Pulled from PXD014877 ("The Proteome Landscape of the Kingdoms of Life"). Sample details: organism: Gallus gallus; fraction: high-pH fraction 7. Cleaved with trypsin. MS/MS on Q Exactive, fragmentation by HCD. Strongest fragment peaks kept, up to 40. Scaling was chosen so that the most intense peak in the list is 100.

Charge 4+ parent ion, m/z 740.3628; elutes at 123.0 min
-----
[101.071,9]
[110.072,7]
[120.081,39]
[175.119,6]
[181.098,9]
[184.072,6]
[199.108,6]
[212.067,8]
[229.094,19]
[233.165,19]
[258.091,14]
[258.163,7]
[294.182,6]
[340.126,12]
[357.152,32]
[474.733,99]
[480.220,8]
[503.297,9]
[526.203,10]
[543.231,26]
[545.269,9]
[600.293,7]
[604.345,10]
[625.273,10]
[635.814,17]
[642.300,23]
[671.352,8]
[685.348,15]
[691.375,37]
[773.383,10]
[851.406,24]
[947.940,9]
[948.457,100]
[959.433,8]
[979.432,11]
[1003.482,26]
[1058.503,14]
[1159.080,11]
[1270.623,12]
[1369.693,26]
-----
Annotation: 101.07 -> Imm-Q; 110.07 -> Imm-H; 175.12 -> y1+; 181.10 -> int. PT-H2O; 199.11 -> int. PT; 212.07 -> b2-NH3+; 229.09 -> b2+; 258.09 -> int. PC(cam); 340.13 -> b3-NH3+; 357.15 -> b3+; 474.73 -> y8++; 503.30 -> y4+; 526.20 -> b4-NH3+; 543.23 -> b4+; 604.35 -> y5+; 625.27 -> b5-NH3+; 642.30 -> b5+; 691.38 -> y6+; 851.41 -> y7+; 947.94 -> b17-NH3++; 948.46 -> y8+; 1003.48 -> y18++; 1159.08 -> y21++
Putative peptide: NNQWVPTLPNSSHHLDAVPC(cam)STTINR (0.90)
Mods: carbamidomethylation on C20
Chemical formula: C126H196N40O41S
Share of listed intensity explained: 70%
Bonds covered: 11 of 25
Residues the ladder does not order: P6-L8, P9-V18, T23-N25